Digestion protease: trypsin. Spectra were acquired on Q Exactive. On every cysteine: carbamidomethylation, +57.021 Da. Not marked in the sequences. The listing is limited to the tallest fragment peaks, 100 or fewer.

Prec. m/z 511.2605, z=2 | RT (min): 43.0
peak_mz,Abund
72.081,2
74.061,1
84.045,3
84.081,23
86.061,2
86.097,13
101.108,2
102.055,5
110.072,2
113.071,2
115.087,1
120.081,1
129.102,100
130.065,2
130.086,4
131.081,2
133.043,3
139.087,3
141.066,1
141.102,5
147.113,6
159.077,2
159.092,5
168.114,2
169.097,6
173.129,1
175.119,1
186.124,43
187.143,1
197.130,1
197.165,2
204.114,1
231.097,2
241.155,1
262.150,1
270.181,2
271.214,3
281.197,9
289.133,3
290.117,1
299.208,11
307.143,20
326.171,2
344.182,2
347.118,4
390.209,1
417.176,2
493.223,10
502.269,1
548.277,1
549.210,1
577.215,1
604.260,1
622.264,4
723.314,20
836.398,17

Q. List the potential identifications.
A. GKITEWCK - 99%

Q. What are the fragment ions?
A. 74.061 = imm T, 84.045 = imm E-H2O, 84.081 = imm K-NH3, 86.097 = imm L/I, 101.108 = imm K, 102.055 = imm E, 129.102 = y1-H2O, 130.086 = y1-NH3, 133.043 = imm C(cam), 147.113 = y1, 159.092 = imm W, 168.114 = b2-H2O, 169.097 = b2-NH3, 186.124 = b2, 231.097 = internal-TE, 271.214 = a3, 281.197 = b3-H2O, 289.133 = y2-H2O, 290.117 = y2-NH3, 299.208 = b3, 307.143 = y2, 326.171 = internal-ITE-H2O, 344.182 = internal-ITE, 347.118 = internal-WC, 417.176 = internal-TEW, 493.223 = y3, 604.260 = y4-H2O, 622.264 = y4, 723.314 = y5, 836.398 = y6

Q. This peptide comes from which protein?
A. Dihydrolipoamide acetyltransferase component of pyruvate dehydrogenase complex (LtaPh_3627200, A0A640KUM4, Leishmania tarentolae), residues 36 to 43.

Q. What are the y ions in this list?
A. y1, y2, y3, y4, y5 and y6.

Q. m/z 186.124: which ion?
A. m/z 186.124 = b2; the first 2 residues (GK), charge 1+.